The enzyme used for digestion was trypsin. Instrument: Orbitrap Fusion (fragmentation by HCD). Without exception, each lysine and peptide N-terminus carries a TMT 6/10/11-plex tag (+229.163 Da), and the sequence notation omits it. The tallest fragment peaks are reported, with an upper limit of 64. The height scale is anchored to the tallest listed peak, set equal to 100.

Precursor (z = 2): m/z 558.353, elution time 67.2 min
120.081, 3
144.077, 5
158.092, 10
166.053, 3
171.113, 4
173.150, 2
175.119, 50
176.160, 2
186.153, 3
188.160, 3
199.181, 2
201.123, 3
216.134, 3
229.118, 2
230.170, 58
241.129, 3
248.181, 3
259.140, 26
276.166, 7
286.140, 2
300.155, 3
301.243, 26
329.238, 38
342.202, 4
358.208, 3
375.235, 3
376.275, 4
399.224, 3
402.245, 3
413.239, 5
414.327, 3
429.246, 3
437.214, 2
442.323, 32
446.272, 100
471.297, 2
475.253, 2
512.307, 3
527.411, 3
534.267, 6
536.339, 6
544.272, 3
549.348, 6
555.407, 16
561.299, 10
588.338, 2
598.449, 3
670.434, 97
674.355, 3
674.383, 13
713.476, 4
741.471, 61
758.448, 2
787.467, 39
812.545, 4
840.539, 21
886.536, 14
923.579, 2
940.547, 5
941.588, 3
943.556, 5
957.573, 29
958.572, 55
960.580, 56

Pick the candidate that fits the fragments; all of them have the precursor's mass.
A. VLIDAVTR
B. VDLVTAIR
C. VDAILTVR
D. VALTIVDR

A. Looking at matched b and y ions, we get 14 for A, 4 for B, 6 for C and 4 for D.

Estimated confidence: 99%
Peaks accounted for: y1 at 175.119 | y2 at 276.166 | y3 at 375.235 | y4 at 446.272 | y5 at 561.299 | y6 at 674.383 | y7 at 787.467 | b1 at 329.238 | b2 at 442.323 | b3 at 555.407 | b4 at 670.434 | b5 at 741.471 | b6 at 840.539 | b7 at 941.588 | y1-NH3 at 158.092 | y2-NH3 at 259.140 | y3-NH3 at 358.208 | y4-NH3 at 429.246 | y5-NH3 at 544.272 | b7-H2O at 923.579 | a1 at 301.243 | a2 at 414.327 | a3 at 527.411 | a5 at 713.476 | a6 at 812.545 | prec-H2O²⁺ at 549.348 | internal-AV at 171.113 | internal-VT at 201.123 | internal-ID at 229.118 | internal-DAV at 286.140 | internal-IDA at 300.155 | internal-LID at 342.202 | internal-IDAV at 399.224 | internal-LIDA at 413.239 | tag ion at 230.170